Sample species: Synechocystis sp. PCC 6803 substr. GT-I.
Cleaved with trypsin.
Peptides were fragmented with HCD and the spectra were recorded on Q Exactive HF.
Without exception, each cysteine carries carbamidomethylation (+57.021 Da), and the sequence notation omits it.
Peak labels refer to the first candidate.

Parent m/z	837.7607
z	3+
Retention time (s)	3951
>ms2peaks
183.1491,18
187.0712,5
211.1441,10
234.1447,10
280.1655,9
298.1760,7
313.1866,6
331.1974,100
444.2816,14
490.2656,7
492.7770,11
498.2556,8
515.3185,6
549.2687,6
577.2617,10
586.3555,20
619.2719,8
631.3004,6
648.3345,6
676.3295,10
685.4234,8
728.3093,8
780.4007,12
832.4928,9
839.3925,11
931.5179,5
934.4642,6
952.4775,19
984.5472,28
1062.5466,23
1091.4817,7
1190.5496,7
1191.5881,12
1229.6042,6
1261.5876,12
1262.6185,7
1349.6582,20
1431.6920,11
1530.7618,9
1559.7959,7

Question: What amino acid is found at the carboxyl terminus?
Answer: Lysine, i.e. K.

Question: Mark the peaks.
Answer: 234.1447 (y2), 331.1974 (y3), 444.2816 (y4), 515.3185 (y5), 586.3555 (y6), 685.4234 (y7), 832.4928 (y8), 1062.5466 (y10), 1191.5881 (y11), 1262.6185 (y12), 1349.6582 (y13), 1559.7959 (y15), 780.4007 (y15^2), 187.0712 (b2), 577.2617 (b6), 676.3295 (b7), 839.3925 (b8), 952.4775 (b9), 313.1866 (y3-H2O), 934.4642 (b9-H2O), 549.2687 (a6), 648.3345 (a7), 183.1491 (internal-LP-CO), 211.1441 (internal-LP), 280.1655 (internal-PIS-H2O), 298.1760 (internal-PIS), 498.2556 (internal-PISAE)

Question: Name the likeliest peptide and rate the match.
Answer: GEYGGLVYLPISAEN(deam)DFVAAIPSK (prob. 0.98)

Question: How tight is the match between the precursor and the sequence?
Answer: Using the theoretical m/z of 837.7600, one obtains an error of +0.9 ppm.

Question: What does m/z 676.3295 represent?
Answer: The m/z 676.3295 peak is b7, meaning the first 7 residues (GEYGGLV), charge 1+.

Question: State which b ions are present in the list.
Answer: b2, b6, b7, b8 and b9.

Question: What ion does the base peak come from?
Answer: For m/z 331.1974, the assignment is y3: the last 3 residues (PSK), charge 1+.